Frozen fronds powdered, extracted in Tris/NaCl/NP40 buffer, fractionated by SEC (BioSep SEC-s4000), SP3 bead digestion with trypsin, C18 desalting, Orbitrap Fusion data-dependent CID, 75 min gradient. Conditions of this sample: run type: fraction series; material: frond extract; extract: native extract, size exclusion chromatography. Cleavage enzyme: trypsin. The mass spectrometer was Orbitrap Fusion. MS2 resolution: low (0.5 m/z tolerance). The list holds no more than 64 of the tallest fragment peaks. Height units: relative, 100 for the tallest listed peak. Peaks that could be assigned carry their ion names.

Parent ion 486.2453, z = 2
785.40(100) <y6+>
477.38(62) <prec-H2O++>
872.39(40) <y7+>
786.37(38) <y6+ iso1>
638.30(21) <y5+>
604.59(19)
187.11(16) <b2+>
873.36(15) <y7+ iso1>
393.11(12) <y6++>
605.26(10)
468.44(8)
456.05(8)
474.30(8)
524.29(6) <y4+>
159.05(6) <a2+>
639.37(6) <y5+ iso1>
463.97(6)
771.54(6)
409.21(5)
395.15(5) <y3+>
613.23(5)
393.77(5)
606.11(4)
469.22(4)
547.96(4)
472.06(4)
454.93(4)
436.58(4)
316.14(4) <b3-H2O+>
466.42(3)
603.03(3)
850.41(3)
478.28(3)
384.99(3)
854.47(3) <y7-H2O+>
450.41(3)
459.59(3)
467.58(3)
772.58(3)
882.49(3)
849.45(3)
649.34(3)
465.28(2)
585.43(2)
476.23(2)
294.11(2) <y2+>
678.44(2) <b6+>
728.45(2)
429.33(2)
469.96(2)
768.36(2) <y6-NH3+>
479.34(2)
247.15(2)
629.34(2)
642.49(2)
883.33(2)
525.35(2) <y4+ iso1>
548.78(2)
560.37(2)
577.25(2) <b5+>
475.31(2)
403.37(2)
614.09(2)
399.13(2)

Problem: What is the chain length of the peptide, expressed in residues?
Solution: 8 residues long.

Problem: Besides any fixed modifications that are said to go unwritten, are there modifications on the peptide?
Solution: No, nothing to report.

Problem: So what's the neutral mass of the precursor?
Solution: Computed: 970.476 Da. Method: (m/z − 1.00728) × 2.

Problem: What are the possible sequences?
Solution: {"VSFNETFK": "99%"}

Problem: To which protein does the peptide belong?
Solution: Uncharacterized protein (KP509_26G047300, A0A8T2RKF7), residues 95 to 102.

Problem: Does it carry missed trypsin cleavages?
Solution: There are none.